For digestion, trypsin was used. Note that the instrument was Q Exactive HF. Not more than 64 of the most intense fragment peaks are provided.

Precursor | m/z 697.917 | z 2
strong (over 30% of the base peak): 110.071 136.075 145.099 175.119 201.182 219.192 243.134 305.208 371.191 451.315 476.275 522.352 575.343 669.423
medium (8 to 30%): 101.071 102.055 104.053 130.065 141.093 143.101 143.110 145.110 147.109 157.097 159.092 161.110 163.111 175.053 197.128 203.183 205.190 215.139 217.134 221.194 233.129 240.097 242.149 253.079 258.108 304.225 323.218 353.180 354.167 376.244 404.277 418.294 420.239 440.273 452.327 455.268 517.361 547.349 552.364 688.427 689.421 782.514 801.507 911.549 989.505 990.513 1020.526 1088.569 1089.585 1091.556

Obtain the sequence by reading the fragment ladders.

Precursor neutral mass is 1393.819 Da (m/z 697.917, charge state 2+).

Series: y; read from: C-terminus; start: water plus a proton (19.018):
y1 451.315: +432.297 = K(+304.21)
y2 522.352: +71.037 = A
y3 669.423: +147.071 = F
y4 782.514: +113.091 = L/I
y5 911.549: +129.035 = E
Remainder from the last y ion to MH+: 483.28 = an unread stretch

b ladder as read from the N-terminus, with a proton (1.007) as the base:
b2 243.134: +242.127 = perhaps E + L/I (order unknown)
b3 371.191: +128.057 = Q

Across the two ladders, b 371.191 to the complement of y 911.549: 113.09 = L/I

The steps fix {242.127}QLELFAK[iTRAQ8plex], where a mass stands for residues that they leave open. Mass does not tell L from I, so L stands for either.

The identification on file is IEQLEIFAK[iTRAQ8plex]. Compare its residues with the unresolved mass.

The gap of 242.127 is IE, calculated 242.127.
Calculated mass 1393.812 Da; observed 1393.819 Da.

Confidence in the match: confident
Marked peaks: [(451.315, "y1"), (371.191, "b3"), (243.134, "b2"), (669.423, "y3"), (522.352, "y2"), (101.071, "Q immonium"), (215.139, "a2"), (782.514, "y4"), (353.180, "b3-H2O"), (102.055, "E immonium"), (911.549, "y5"), (354.167, "b3-NH3")]